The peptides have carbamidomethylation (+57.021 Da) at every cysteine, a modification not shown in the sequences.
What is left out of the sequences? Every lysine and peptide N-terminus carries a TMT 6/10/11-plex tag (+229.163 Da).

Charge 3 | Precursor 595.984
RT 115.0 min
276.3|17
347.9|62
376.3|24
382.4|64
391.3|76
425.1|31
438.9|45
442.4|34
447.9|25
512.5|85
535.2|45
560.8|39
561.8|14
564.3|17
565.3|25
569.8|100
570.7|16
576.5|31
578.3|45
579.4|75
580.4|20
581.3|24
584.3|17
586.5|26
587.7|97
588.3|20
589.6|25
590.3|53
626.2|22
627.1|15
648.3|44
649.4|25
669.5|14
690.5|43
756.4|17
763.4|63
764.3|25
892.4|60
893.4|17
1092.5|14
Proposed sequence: LVHDSLEDLQMTR (99%)
Mods: only the fixed ones
Chemical formula: C73[13C]4H129N20[15N]O25S
Intensity explained: 67%
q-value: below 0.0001
Protein match: Polyamine-transporting ATPase 13A3 (ATP13A3, Q9H7F0)
Neutral mass: 1784.930 Da
Order not shown by the fragments: L1-V2, T12-R13
What each peak is: 276.3 is y2+, 535.2 is y4+, 648.3 is y5+, 382.4 is y6++, 892.4 is y7+, 1092.5 is y9+, 442.4 is b2+, 579.4 is b3+, 347.9 is b4++, 391.3 is b5++, 447.9 is b6++, 512.5 is b7++, 569.8 is b8++, 626.2 is b9++, 690.5 is b10++, 756.4 is b11++, 438.9 is b6-H2O++, 560.8 is b8-H2O++, 763.4 is y6+ or b5-H2O+, 590.3 is precursor-H2O+++, 580.4 is b3+ 13C, 893.4 is y7+ 13C

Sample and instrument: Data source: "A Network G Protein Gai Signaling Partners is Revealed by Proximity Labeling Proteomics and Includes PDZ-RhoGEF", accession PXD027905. The analysed material came from Homo sapiens. The digestion used trypsin. Recorded with CID fragmentation (instrument: Orbitrap Fusion). Low-resolution MS/MS; allow 0.5 m/z on fragment masses.